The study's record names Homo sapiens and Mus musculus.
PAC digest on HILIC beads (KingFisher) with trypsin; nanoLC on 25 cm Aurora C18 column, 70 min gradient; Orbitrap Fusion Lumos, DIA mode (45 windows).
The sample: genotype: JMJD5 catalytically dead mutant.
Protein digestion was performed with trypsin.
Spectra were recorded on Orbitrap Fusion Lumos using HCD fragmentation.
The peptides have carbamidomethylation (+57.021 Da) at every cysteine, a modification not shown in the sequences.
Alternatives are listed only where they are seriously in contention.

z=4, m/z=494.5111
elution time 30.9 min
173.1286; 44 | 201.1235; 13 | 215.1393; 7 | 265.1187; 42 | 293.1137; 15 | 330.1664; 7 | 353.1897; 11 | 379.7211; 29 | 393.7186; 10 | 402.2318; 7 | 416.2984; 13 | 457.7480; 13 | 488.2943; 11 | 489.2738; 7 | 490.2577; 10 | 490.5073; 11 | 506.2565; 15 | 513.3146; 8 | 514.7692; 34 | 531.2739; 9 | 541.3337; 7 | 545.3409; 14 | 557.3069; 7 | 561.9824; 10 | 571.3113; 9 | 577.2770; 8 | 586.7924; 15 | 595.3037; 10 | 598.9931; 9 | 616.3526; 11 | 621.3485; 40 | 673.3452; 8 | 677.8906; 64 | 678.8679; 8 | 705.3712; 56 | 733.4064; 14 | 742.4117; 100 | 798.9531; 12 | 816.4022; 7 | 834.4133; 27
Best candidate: RKLDCIQNLECEIRK
Estimated confidence: 99%
Runners-up: n/a
Matched intensity: 37%
Bond coverage: 9 of 14
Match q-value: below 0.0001
Measured neutral mass: 1974.015 Da
Order not shown by the fragments: R1-D4, I13-K15
Annotated peaks: 705.3712 [y5] | 514.7692 [b8++] | 834.4133 [y6] | 506.2565 [b8-NH3++] | 586.7924 [y9-NH3++] | 545.3409 [y4] | 457.7480 [b7++] | 416.2984 [y3] | 490.5073 [parent-NH3++++ 13C] | 353.1897 [y5++] | 595.3037 [y9++] | 393.7186 [b6++] | 490.2577 [parent-NH3++++] | 531.2739 [y8++] | 571.3113 [b9++] | 513.3146 [b4] | 673.3452 [b5] | 816.4022 [y6-H2O]